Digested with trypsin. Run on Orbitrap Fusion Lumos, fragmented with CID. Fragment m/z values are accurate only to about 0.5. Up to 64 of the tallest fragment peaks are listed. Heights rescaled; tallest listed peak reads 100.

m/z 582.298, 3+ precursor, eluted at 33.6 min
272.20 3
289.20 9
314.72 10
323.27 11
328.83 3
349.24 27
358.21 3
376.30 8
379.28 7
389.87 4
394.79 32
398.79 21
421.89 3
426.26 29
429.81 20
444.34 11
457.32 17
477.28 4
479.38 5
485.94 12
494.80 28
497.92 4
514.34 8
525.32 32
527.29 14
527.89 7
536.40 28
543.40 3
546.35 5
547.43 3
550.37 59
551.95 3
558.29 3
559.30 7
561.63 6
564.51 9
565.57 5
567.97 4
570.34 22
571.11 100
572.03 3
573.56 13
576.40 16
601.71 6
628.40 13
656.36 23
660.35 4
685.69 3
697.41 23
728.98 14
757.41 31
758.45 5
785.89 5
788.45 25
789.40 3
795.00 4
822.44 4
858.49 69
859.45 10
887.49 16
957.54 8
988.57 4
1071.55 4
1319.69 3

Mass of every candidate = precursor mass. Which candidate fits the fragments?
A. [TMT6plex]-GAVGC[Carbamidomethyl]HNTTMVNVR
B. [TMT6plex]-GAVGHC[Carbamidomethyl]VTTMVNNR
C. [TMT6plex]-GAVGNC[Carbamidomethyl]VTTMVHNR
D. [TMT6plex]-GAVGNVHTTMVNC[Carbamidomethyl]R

Candidate C: [TMT6plex]-GAVGNC[Carbamidomethyl]VTTMVHNR.

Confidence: very strong
Annotated peaks:
  272.20 y2-NH3
  289.20 y2
  314.72 b5 2+
  328.83 y5 2+
  358.21 b2
  379.28 y6 2+
  394.79 b6 2+
  426.26 y3
  429.81 y7 2+
  444.34 b7 2+
  457.32 b3
  479.38 y8 2+
  485.94 b8-H2O 2+
  494.80 b8 2+
  514.34 b4
  525.32 y4
  536.40 b9-H2O 2+
  550.37 y9-H2O 2+
  559.30 y9 2+
  576.40 p-H2O 3+
  628.40 b5
  656.36 y5
  660.35 b11 2+
  728.98 b12 2+
  757.41 y6
  758.45 y6 iso1
  785.89 b13 2+
  788.45 b6
  789.40 b6 iso1
  858.49 y7
  859.45 y7 iso1
  887.49 b7
  957.54 y8
  988.57 b8
  1071.55 b9-H2O
  1319.69 b11